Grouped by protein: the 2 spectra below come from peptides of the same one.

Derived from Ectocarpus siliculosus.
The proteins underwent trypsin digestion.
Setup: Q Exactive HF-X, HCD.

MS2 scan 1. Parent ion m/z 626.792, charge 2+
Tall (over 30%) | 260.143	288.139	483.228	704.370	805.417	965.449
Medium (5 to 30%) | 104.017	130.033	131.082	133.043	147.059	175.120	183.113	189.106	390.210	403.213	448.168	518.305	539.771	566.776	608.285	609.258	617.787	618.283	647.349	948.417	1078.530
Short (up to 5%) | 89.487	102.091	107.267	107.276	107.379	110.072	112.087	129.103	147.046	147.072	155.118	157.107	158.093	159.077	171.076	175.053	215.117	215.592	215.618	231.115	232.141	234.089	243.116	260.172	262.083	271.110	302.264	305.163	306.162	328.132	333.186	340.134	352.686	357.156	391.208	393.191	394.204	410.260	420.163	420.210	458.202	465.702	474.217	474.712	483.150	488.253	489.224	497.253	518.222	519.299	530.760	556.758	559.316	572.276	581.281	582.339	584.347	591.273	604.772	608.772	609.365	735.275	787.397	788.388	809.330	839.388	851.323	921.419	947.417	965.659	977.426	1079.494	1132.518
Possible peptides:
1) C(+71.04)LC(+57.02)TGEKGTGR (confidence 90%)
Interpreted peaks:
| m/z | ion |
|---|---|
| 175.12 | y1 |
| 232.14 | y2 |
| 333.19 | y3 |
| 390.21 | y4 |
| 518.31 | y5 |
| 647.35 | y6 |
| 704.37 | y7 |
| 352.69 | y7++ |
| 805.42 | y8 |
| 403.21 | y8++ |
| 965.45 | y9 |
| 483.23 | y9++ |
| 1078.53 | y10 |
| 539.77 | y10++ |
| 288.14 | b2 |
| 448.17 | b3 |
| 735.28 | b6 |
| 158.09 | y1-NH3 |
| 215.12 | y2-NH3 |
| 788.39 | y8-NH3 |
| 394.20 | y8-H2O++ |
| 948.42 | y9-NH3 |
| 474.71 | y9-NH3++ |
| 530.76 | y10-H2O++ |
| 147.06 | a1 |
| 260.14 | a2 |
| 617.79 | precursor-H2O++ |
| 618.28 | precursor-NH3++ |
| 131.08 | internal-TG-CO |
| 159.08 | internal-TG |
| 112.09 | Imm-R-NH3 |
| 133.04 | Imm-C(cam) |

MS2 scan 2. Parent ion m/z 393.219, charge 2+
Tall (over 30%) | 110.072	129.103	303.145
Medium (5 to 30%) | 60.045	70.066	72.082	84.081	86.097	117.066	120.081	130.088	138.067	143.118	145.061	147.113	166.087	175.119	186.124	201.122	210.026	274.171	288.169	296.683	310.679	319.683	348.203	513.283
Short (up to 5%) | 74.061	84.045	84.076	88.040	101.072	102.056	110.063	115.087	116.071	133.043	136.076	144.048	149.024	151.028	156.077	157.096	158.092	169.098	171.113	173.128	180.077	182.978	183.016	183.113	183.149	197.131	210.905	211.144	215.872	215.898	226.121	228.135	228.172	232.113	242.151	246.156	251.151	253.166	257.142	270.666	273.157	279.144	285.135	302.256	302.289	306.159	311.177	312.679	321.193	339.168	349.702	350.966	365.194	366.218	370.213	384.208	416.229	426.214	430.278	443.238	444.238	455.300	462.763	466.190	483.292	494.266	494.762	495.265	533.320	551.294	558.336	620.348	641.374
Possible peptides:
1) SGKPLHF (confidence 98%)
Interpreted peaks:
| m/z | ion |
|---|---|
| 166.09 | y1 |
| 303.15 | y2 |
| 416.23 | y3 |
| 513.28 | y4 |
| 257.14 | y4++ |
| 641.37 | y5 |
| 321.19 | y5++ |
| 349.70 | y6++ |
| 145.06 | b2 |
| 273.16 | b3 |
| 370.21 | b4 |
| 483.29 | b5 |
| 242.15 | b5++ |
| 620.35 | b6 |
| 310.68 | b6++ |
| 285.14 | y2-H2O |
| 312.68 | y5-NH3++ |
| 60.05 | a1 |
| 117.07 | a2 |
| 455.30 | a5 |
| 384.21 | precursor-H2O++ |
| 348.20 | internal-PLH |
| 70.07 | Imm-P |
| 84.08 | Imm-K-NH3 |
| 86.10 | Imm-L/I |
| 110.07 | Imm-H |
| 120.08 | Imm-F |

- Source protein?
  Peptidyl-prolyl cis-trans isomerase (Esi_0014_0052, D8LET8).

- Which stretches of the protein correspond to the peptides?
  CLCTGEKGTGR (38-48), SGKPLHF (49-55).

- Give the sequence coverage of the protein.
  18 of 172 residues covered (10%).